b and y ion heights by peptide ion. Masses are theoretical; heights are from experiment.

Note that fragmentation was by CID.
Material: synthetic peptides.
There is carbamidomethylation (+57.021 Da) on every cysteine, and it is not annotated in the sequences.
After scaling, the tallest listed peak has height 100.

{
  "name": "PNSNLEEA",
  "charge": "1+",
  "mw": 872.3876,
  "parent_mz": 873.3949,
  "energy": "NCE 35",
  "mz_array": [299.135, 348.140, 413.178, 461.224, 526.262, 575.267, 655.305, 662.299, 776.342, 784.347],
  "intensity_array": [14, 1, 18, 3, 46, 15, 94, 11, 11, 100],
  "ann": ["b3+", "y3+", "b4+", "y4+", "b5+", "y5+", "b6+", "y6+", "y7+", "b7+"]
}

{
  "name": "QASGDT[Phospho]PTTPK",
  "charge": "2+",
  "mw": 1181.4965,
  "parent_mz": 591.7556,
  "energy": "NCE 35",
  "mz_array": [200.103, 244.166, 272.160, 344.156, 345.213, 420.181, 446.261, 448.692, 459.183, 492.208, 527.726, 543.314, 640.197, 724.328, 839.355, 896.376, 939.346, 983.408, 1036.398],
  "intensity_array": [5, 19, 2, 1, 5, 2, 1, 2, 15, 10, 9, 100, 2, 25, 3, 5, 3, 11, 2],
  "ann": ["b2+", "y2+", "y5++", "b4+", "y3+", "y7++", "y4+", "y8++", "b5+", "y9++", "y10++", "y5+", "b6+", "y6+", "y7+", "y8+", "b9+", "y9+", "b10+"]
}

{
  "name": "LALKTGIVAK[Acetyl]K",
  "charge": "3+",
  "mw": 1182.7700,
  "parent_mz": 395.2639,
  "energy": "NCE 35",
  "mz_array": [147.113, 185.128, 194.631, 244.166, 298.213, 317.218, 349.234, 379.742, 388.255, 443.790, 487.324, 500.332, 527.355, 535.850, 584.377, 657.429, 697.461, 758.477, 796.529],
  "intensity_array": [1, 19, 1, 14, 2, 5, 5, 3, 28, 4, 17, 100, 2, 47, 2, 1, 16, 2, 1],
  "ann": ["y1+", "b2+", "y3++", "y4++", "b3+", "y2+", "b7++", "y7++", "y3+", "y8++", "y4+", "y9++", "b5+", "y10++", "b6+", "y6+", "b7+", "y7+", "b8+"]
}

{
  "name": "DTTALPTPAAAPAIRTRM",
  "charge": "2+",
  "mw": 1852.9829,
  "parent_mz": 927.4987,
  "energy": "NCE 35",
  "mz_array": [389.167, 577.827, 676.877, 733.419, 768.938, 819.461, 844.482, 852.973, 869.985, 1154.646, 1352.747],
  "intensity_array": [1, 3, 7, 3, 2, 2, 2, 6, 100, 2, 6],
  "ann": ["b4+", "y11++", "y13++", "y14++", "y15++", "y16++", "y7+", "b17++", "y17++", "y11+", "y13+"]
}

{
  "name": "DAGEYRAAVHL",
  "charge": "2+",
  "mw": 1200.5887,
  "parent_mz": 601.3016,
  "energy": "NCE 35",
  "mz_array": [187.071, 244.093, 255.655, 269.161, 368.229, 373.135, 415.238, 417.691, 439.266, 467.225, 479.759, 508.270, 510.303, 536.199, 543.788, 666.405, 692.300, 763.337, 829.468, 834.374, 933.442, 958.510, 1015.532, 1070.501],
  "intensity_array": [2, 2, 4, 20, 4, 2, 8, 2, 2, 2, 7, 30, 4, 99, 50, 3, 4, 3, 9, 14, 100, 4, 6, 1],
  "ann": ["b2+", "b3+", "y5++", "y2+", "y3+", "b4+", "y7++", "b8++", "y4+", "b9++", "y8++", "y9++", "y5+", "b5+", "y10++", "y6+", "b6+", "b7+", "y7+", "b8+", "b9+", "y8+", "y9+", "b10+"]
}

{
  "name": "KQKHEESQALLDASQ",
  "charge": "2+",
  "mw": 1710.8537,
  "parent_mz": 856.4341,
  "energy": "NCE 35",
  "mz_array": [257.161, 305.146, 385.256, 420.173, 522.315, 533.257, 590.309, 646.341, 651.357, 664.310, 704.365, 717.378, 728.357, 739.884, 780.400, 783.400, 792.387, 845.436, 867.432, 932.468, 995.490, 1061.511, 1066.528, 1179.612, 1190.554, 1292.696, 1327.612, 1407.723, 1455.707, 1478.760, 1565.792],
  "intensity_array": [1, 2, 7, 5, 2, 10, 9, 17, 7, 1, 41, 10, 3, 37, 13, 100, 14, 2, 4, 4, 14, 2, 18, 29, 2, 27, 12, 9, 3, 4, 2],
  "ann": ["b2+", "y3+", "b3+", "y4+", "b4+", "y5+", "b10++", "y6+", "b5+", "y12++", "b12++", "y7+", "y13++", "b13++", "b6+", "b14++", "y14++", "y8+", "b7+", "y9+", "b8+", "y10+", "b9+", "b10+", "y11+", "b11+", "y12+", "b12+", "y13+", "b13+", "b14+"]
}

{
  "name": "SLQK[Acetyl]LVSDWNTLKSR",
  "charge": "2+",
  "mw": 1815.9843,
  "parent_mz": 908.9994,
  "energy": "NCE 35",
  "mz_array": [262.151, 329.182, 390.246, 399.740, 452.754, 457.253, 499.287, 503.330, 553.783, 604.378, 612.372, 659.859, 711.440, 718.421, 744.912, 778.428, 798.472, 808.941, 865.483, 904.500, 913.499, 1019.527, 1099.578, 1106.559, 1205.627, 1213.621, 1314.669, 1318.711, 1427.753, 1488.817, 1555.848, 1642.880],
  "intensity_array": [3, 2, 16, 2, 1, 1, 16, 14, 2, 10, 17, 2, 20, 18, 15, 4, 4, 16, 3, 16, 1, 24, 4, 100, 70, 3, 18, 35, 16, 12, 2, 4],
  "ann": ["y2+", "b3+", "y3+", "b7++", "y7++", "b8++", "b4+", "y4+", "y9++", "y5+", "b5+", "y11++", "b6+", "y6+", "y12++", "b13++", "b7+", "y13++", "y14++", "y7+", "b8+", "y8+", "b9+", "y9+", "y10+", "b10+", "b11+", "y11+", "b12+", "y12+", "b13+", "b14+"]
}

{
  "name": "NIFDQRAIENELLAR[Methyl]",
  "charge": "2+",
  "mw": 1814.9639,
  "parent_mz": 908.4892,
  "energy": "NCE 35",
  "mz_array": [375.203, 486.340, 599.849, 615.382, 618.288, 663.878, 665.823, 721.392, 729.425, 774.389, 778.907, 794.926, 814.426, 845.426, 851.468, 858.468, 958.510, 971.552, 1042.589, 1087.553, 1201.596, 1330.639, 1443.723, 1556.807, 1627.844],
  "intensity_array": [1, 5, 2, 1, 2, 100, 5, 2, 7, 4, 3, 2, 2, 3, 3, 6, 4, 4, 8, 7, 3, 4, 2, 1, 4],
  "ann": ["b3+", "y4+", "y10++", "y5+", "b5+", "y11++", "b11++", "y12++", "y6+", "b6+", "b13++", "y13++", "b14++", "b7+", "y14++", "y7+", "b8+", "y8+", "y9+", "b9+", "b10+", "b11+", "b12+", "b13+", "b14+"]
}

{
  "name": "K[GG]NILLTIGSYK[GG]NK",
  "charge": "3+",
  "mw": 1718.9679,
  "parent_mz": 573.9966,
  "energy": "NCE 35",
  "mz_array": [261.156, 292.182, 333.682, 348.724, 357.188, 377.198, 399.248, 405.709, 455.790, 462.251, 470.272, 484.300, 503.294, 512.775, 527.816, 583.356, 609.348, 625.859, 666.357, 682.401, 696.440, 730.417, 739.422, 753.389, 787.438, 797.488, 810.410, 910.572, 923.495, 967.594, 1024.542, 1054.625],
  "intensity_array": [7, 1, 5, 3, 4, 6, 13, 23, 6, 35, 12, 13, 29, 14, 8, 13, 2, 3, 30, 7, 27, 9, 2, 37, 17, 52, 100, 13, 10, 4, 3, 2],
  "ann": ["y2+", "b4++", "y4++", "b5++", "b2+", "y5++", "b6++", "y6++", "b7++", "y7++", "b3+", "b8++", "y3+", "y8++", "b9++", "b4+", "b10++", "y10++", "y4+", "y11++", "b5+", "b11++", "y12++", "y5+", "b12++", "b6+", "y6+", "b7+", "y7+", "b8+", "y8+", "b9+"]
}

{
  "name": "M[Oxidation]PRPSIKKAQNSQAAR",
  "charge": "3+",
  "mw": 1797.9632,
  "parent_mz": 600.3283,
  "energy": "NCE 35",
  "mz_array": [401.197, 445.252, 477.781, 487.262, 513.300, 532.284, 551.310, 577.329, 585.281, 634.351, 646.327, 677.867, 698.365, 699.894, 741.896, 774.385, 777.414, 812.933, 826.460, 845.422, 973.517, 1025.592],
  "intensity_array": [4, 18, 61, 61, 46, 21, 18, 25, 11, 25, 46, 7, 36, 25, 11, 57, 11, 36, 71, 100, 14, 4],
  "ann": ["b3+", "y4+", "b8++", "y9++", "b9++", "y5+", "y10++", "b10++", "b5+", "b11++", "y6+", "b12++", "b6+", "y13++", "b13++", "y7+", "b14++", "b15++", "b7+", "y8+", "y9+", "b9+"]
}

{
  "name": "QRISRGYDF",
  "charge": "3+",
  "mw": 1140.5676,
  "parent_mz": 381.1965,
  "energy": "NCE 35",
  "mz_array": [166.086, 281.113, 372.669, 429.211, 431.238, 488.752],
  "intensity_array": [12, 2, 2, 1, 6, 100],
  "ann": ["y1+", "y2+", "y6++", "y7++", "b7++", "b8++"]
}

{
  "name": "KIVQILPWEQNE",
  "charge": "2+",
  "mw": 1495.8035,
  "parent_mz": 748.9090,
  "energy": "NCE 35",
  "mz_array": [262.103, 341.255, 390.162, 469.313, 519.205, 554.332, 582.397, 618.361, 675.382, 695.481, 705.284, 792.534, 802.337, 915.421, 978.614, 1028.505, 1107.656, 1156.563, 1235.715, 1255.632],
  "intensity_array": [2, 3, 3, 1, 3, 3, 24, 3, 17, 100, 26, 2, 81, 25, 7, 7, 8, 5, 7, 1],
  "ann": ["y2+", "b3+", "y3+", "b4+", "y4+", "b9++", "b5+", "b10++", "b11++", "b6+", "y5+", "b7+", "y6+", "y7+", "b8+", "y8+", "b9+", "y9+", "b10+", "y10+"]
}

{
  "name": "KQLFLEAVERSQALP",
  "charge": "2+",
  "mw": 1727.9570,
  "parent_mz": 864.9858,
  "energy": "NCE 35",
  "mz_array": [630.397, 671.383, 715.394, 736.909, 750.912, 759.440, 800.426, 807.454, 830.477, 899.495, 929.545, 970.532, 1058.588, 1099.574, 1212.658, 1214.689, 1359.727, 1472.811],
  "intensity_array": [2, 3, 5, 2, 23, 3, 5, 100, 2, 2, 2, 3, 2, 3, 2, 2, 1, 2],
  "ann": ["b5+", "y6+", "b12++", "y13++", "b13++", "b6+", "y7+", "b14++", "b7+", "y8+", "b8+", "y9+", "b9+", "y10+", "y11+", "b10+", "y12+", "y13+"]
}

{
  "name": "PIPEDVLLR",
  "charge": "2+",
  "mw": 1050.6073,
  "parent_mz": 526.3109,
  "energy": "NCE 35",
  "mz_array": [211.144, 421.243, 500.355, 841.478],
  "intensity_array": [19, 45, 2, 100],
  "ann": ["b2+", "y7++", "y4+", "y7+"]
}